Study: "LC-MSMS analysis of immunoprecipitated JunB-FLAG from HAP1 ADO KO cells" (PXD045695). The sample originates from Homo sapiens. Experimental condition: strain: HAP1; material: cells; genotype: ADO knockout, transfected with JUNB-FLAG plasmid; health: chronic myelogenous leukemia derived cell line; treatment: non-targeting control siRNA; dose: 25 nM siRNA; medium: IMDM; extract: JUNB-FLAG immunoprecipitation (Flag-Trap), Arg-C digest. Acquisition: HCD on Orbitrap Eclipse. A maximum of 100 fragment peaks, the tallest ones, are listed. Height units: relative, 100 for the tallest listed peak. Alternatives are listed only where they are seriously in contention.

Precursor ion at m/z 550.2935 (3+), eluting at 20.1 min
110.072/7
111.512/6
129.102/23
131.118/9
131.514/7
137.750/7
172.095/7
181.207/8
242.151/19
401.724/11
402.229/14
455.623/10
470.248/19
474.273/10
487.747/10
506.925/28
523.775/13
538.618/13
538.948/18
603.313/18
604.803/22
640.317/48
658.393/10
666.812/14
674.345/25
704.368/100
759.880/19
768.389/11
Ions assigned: 474.273 [y4] | 603.313 [y5] | 674.345 [y6] | 401.724 [y7^2+] | 487.747 [y9^2+] | 604.803 [y11^2+] | 640.317 [y12^2+] | 704.368 [y13^2+] | 768.389 [y14^2+] | 242.151 [b2] | 523.775 [b10^2+] | 759.880 [y14-NH3^2+]
Potential peptides:
1. LQKAYAGDKAEEIGR (0.99)
Elemental formula: C71H117N21O24
Matched intensity: 61%
Cleavages seen: 9 of 14
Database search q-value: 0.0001
Protein's organism: Homo sapiens